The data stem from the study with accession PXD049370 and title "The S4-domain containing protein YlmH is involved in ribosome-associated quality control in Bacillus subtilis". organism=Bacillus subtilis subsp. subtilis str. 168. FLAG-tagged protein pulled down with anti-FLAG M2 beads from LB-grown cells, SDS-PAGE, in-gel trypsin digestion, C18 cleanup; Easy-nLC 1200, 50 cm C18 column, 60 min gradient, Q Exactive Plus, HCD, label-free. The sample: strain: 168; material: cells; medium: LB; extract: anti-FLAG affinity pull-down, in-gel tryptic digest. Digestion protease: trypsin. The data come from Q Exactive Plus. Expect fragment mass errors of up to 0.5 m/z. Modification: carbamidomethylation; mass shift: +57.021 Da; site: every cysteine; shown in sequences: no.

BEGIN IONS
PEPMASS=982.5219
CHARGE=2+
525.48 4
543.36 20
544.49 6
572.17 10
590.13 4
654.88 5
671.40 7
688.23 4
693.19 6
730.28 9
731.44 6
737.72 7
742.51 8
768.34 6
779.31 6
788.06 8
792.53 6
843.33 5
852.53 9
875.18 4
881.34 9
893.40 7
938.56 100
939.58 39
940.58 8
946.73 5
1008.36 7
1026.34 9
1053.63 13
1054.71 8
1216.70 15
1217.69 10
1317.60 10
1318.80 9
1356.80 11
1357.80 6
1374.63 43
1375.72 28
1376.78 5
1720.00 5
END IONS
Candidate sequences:
- FIETVGTYN(+0.98)PVAKPAEVK - 0.98
Modified residues: deamidation on N9; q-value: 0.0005; From protein: Small ribosomal subunit protein bS16 (rpsP, P21474); Position in protein: 33-50; Protein's organism: Bacillus subtilis; Neutral mass: 1963.029 Da
Peak labels: 525.48: y5-H2O, 543.36: y5, 544.49: y5 isotope, 572.17: b5-H2O, 590.13: b5, 671.40: y6, 730.28: b7-H2O, 737.72: y14++, 742.51: y7, 788.06: y15++, 852.53: y16++, 893.40: b8-H2O, 938.56: y9, 939.58: y9 isotope, 1008.36: b9-H2O, 1026.34: b9, 1053.63: y10, 1054.71: y10 isotope, 1216.70: y11, 1217.69: y11 isotope, 1317.60: y12, 1318.80: y12 isotope, 1356.80: y13-H2O, 1374.63: y13, 1375.72: y13 isotope